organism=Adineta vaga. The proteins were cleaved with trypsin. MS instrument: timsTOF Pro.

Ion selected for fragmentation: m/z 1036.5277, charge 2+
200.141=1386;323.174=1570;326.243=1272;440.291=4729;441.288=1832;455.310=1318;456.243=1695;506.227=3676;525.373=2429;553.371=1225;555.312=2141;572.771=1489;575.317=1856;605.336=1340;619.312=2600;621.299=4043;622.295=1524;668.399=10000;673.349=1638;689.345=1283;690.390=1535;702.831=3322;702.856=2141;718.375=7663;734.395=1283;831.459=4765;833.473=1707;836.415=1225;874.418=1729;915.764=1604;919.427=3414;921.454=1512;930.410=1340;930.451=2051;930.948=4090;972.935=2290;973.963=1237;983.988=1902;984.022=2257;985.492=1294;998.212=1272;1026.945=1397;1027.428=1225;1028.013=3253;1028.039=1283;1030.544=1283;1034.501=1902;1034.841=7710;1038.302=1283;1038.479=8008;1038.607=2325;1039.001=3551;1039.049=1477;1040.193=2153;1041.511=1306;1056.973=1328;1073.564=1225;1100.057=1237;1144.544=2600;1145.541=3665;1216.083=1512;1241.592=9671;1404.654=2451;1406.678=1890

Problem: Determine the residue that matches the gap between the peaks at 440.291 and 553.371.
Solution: Subtraction gives 113.080, which matches the residue mass of leucine or isoleucine (L/I) (113.084).

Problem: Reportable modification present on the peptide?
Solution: No modification to report.

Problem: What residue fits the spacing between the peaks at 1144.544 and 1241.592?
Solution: The residue matching the gap of 97.048 is proline (P), residue mass 97.053.

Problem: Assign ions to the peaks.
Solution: y7 at 919.43, y9 at 1144.54, y9^2 at 572.77, y10 at 1241.59, y10^2 at 621.30, y11 at 1404.65, y11^2 at 702.83, y15^2 at 930.45, b3 at 326.24, b4 at 440.29, b5 at 553.37, b6 at 668.40, b7 at 831.46, a5 at 525.37, parent-NH3^2 at 1028.01, internal PPQ at 323.17, internal INLD at 456.24, internal NLDY at 506.23, y15^2 isotope at 930.95, y9 isotope at 1145.54

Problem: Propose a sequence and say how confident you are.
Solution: IVINLDYPPQTEDYVHR, 99%

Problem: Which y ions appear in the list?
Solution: y7, y9, y10, y11 and y15.

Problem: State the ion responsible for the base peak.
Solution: m/z 668.399 = b6; the first 6 residues (IVINLD), charge 1+.